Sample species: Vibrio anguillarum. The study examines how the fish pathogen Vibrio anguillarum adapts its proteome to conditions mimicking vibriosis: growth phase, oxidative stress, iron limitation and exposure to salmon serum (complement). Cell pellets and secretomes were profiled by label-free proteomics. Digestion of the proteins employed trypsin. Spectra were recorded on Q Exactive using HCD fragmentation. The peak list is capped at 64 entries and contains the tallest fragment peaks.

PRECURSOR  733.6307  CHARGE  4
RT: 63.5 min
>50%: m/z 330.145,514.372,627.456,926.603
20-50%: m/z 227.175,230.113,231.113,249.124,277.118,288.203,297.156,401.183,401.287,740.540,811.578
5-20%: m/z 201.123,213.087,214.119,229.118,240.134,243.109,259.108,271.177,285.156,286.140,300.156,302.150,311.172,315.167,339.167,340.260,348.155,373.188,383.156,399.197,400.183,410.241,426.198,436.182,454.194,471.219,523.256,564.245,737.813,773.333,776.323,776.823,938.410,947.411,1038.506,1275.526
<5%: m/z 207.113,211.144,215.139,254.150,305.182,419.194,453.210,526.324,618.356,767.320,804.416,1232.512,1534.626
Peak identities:
288.203: y2 +LR
401.287: y3 +I
514.372: y4 +L
627.456: y5 +I
740.540: y6 +L
811.578: y7 +A
926.603: y8 +D
277.118: b2 +EF
348.155: b3 +A
419.194: b4 +A
776.323: b13^2
271.177: y2-NH3
259.108: b2-H2O
330.145: b3-H2O
401.183: b4-H2O
564.245: b5-H2O
767.320: b13-H2O^2
249.124: a2
201.123: internal VE-CO
214.119: internal NV
227.175: internal LI
229.118: internal VE
243.109: internal ANG
285.156: internal VAN
286.140: internal GLD
300.156: internal LDA
340.260: internal LIL
400.183: internal NGLD
776.823: b13^2 M+1
Candidate: EFAAYC(+57.02)NVEHC(+57.02)LGVANGLDALILILR
How sure: 0.90
Mass error: +5.3 ppm | Bonds covered: 11 of 25 | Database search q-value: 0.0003 | Measured neutral mass: 2930.494 Da | Order taken from the database: E1-F2, Y5-G13, V14-L18, L25-R26